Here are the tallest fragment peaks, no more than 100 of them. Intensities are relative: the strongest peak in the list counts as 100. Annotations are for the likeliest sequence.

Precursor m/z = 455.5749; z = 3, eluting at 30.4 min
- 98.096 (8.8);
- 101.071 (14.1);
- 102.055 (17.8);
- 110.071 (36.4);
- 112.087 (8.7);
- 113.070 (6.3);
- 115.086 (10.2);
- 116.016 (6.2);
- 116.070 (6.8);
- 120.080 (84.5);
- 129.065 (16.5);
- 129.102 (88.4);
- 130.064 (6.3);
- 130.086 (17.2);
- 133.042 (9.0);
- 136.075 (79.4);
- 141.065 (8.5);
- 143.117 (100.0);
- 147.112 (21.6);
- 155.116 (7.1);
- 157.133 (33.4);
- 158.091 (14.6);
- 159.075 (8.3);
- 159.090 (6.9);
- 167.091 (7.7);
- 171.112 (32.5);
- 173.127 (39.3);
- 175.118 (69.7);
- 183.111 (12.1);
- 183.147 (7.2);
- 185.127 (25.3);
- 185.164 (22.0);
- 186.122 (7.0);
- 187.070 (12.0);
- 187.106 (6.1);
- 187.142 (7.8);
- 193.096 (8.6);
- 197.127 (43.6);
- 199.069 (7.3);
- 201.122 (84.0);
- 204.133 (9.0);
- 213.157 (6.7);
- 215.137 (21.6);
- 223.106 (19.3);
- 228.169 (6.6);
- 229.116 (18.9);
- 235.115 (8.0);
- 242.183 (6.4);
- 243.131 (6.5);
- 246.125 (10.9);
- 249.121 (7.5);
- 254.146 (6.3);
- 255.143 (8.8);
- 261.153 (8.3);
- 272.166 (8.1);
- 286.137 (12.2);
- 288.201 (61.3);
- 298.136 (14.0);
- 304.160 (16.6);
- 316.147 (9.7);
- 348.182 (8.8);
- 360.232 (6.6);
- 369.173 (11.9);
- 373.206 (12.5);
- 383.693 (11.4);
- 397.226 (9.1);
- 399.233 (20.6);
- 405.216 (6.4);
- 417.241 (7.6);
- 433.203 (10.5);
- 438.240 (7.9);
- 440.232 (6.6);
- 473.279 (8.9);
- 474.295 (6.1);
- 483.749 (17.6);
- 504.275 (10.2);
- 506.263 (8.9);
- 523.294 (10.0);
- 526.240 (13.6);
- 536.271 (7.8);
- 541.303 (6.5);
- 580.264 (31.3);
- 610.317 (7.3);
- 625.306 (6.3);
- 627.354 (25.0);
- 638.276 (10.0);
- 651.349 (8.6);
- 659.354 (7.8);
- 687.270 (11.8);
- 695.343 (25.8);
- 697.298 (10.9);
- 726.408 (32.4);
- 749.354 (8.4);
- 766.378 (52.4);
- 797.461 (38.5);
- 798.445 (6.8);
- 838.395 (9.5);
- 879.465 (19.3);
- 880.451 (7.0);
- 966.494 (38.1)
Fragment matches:
imm. R-NH3: 112.09
y1-H2O: 129.10
y1-NH3: 130.09
imm. Y: 136.08
a2: 143.12
y1: 147.11
b2: 171.11
b3: 286.14
internal DIS-H2O: 298.14
internal DIS: 316.15
y3: 360.23
y6++: 383.69
y7++: 440.23
y8++: 483.75
y4: 523.29
y5: 695.34
y6-NH3: 749.35
y6: 766.38
y7: 879.47
y8: 966.49
First choice: VADISLAD(cam)YGRK (confidence 0.90)
PTMs: carbamidomethylation on D8 | Formula: C59H97N17O20 | Calculated mass: 1363.7096 Da | Explained intensity: 31% | From protein: Adenosylhomocysteinase (PHATRDRAFT_18319, B7FT14) | Residues: 8-19 | Species: Phaeodactylum tricornutum | Neutral mass: 1363.703 Da | Order not fixed by the main ion series: V1-A2, G10-R11

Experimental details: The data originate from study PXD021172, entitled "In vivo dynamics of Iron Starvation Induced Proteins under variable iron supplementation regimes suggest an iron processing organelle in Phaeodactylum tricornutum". Taxonomy: Phaeodactylum tricornutum. Recorded for this sample: material: cells. The sample was digested using trypsin. Data acquired on Q Exactive Plus.